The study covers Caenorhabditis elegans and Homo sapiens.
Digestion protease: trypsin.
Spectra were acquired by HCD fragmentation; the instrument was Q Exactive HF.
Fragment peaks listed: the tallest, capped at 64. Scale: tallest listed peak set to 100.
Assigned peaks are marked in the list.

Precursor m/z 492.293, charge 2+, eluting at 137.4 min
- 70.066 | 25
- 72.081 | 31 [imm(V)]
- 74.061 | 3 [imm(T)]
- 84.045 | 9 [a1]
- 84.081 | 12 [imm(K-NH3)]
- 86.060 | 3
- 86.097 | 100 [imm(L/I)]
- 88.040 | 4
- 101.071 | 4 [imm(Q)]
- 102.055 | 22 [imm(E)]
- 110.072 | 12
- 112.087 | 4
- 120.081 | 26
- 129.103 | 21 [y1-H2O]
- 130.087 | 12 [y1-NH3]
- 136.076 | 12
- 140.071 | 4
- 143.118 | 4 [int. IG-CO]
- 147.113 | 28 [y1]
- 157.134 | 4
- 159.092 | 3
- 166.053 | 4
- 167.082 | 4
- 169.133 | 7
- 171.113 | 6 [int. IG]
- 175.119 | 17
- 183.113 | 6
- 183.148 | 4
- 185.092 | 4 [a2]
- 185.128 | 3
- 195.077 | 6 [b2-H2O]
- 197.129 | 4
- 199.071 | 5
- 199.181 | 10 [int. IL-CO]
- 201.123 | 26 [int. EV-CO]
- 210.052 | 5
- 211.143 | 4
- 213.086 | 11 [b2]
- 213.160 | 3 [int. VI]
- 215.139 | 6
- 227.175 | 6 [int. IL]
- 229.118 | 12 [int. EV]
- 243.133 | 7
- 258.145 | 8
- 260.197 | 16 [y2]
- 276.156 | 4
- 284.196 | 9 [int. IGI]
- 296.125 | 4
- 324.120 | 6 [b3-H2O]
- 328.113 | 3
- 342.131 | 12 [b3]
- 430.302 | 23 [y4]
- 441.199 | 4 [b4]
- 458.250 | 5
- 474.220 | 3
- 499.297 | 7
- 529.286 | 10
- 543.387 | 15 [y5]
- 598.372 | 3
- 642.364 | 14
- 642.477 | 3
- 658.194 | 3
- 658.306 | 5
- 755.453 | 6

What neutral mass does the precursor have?
982.571 Da, from (m/z − 1.00728) × 2.

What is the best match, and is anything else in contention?
[-17.0265]-QTEVIGILK (99%)